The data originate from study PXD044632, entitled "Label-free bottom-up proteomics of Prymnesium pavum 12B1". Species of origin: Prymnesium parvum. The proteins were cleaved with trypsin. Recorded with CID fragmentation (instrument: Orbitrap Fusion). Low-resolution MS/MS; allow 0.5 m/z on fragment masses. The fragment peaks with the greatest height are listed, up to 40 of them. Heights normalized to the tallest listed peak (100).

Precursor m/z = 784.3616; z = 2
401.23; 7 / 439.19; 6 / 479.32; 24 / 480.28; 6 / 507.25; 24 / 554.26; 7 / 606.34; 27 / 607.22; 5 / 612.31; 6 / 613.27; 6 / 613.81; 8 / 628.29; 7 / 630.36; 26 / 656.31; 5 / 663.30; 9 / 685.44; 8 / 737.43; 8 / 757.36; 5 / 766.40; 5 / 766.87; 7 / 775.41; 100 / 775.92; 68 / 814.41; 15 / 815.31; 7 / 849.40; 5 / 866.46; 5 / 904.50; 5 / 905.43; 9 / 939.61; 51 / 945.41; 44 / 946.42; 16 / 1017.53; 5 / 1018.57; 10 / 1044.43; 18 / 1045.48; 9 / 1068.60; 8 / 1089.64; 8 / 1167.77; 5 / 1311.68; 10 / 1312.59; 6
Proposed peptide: QQGPIVMEMDTYR
Confidence: 0.99
Alternatives: nothing close
PTMs: none; Theoretical neutral mass: 1566.7170 Da; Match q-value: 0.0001; Source protein: pyruvate dehydrogenase (acetyl-transferring) (AB1Y20_009857, A0AB34K396); Order taken from the database: G3-I5, T11-R13
Fragment annotation: 775.41: parent-H2O 2+, 945.41: y7, 606.34: b6-NH3, 507.25: b5-NH3, 1044.43: y8, 946.42: y7 isotope, 814.41: y6, 1311.68: y11, 1045.48: y8 isotope, 685.44: y5, 737.43: b7-NH3, 815.31: y6 isotope, 554.26: y4, 1312.59: y11 isotope, 439.19: y3, 866.46: b8-NH3, 656.31: y11 2+, 607.22: b6-NH3 isotope